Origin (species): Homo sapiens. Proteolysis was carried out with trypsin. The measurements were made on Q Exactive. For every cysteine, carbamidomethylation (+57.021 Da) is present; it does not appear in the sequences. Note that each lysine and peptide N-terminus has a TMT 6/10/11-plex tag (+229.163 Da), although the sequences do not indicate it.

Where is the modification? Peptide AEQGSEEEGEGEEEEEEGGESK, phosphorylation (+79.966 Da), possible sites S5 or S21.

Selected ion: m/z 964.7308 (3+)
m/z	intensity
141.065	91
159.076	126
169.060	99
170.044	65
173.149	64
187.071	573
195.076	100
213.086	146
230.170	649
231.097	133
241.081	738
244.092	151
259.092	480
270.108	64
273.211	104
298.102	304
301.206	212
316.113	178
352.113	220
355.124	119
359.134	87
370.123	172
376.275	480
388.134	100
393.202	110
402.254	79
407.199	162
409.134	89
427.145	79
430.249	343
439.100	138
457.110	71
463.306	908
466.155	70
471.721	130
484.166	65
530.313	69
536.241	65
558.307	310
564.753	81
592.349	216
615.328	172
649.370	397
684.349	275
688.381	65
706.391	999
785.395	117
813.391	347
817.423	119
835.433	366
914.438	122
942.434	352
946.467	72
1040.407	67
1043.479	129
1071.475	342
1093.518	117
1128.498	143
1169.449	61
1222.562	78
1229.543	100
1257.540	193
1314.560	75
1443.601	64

The modification is on S5: AEQGS(ph)EEEGEGEEEEEEGGESK. Supporting ion data: y2 at 463.306, y4 at 649.370 and y5 at 706.391. Fit: S5, not S21.

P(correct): 0.99
Annotated peaks: 159.076: int(EG-CO); 169.060: int(EG-H2O); 187.071: int(EG); 230.170: tag ion; 231.097: int(EE-CO); 241.081: int(EE-H2O); 244.092: int(GEG); 259.092: int(EE); 273.211: a1; 298.102: int(EEG-H2O); 301.206: b1; 316.113: int(EEG); 370.123: int(EEE-H2O); 376.275: y1; 388.134: int(EEE); 402.254: a2; 430.249: b2; 463.306: y2; 530.313: a3; 558.307: b3; 592.349: y3; 615.328: b4; 649.370: y4; 684.349: b5-H3PO4; 688.381: y5-H2O; 706.391: y5; 813.391: b6-H3PO4; 817.423: y6-H2O; 835.433: y6; 942.434: b7-H3PO4; 946.467: y7-H2O; 1040.407: b7; 1071.475: b8-H3PO4; 1093.518: y8; 1128.498: b9-H3PO4; 1169.449: b8; 1222.562: y9; 1257.540: b10-H3PO4; 1314.560: b11-H3PO4; 1443.601: b12-H3PO4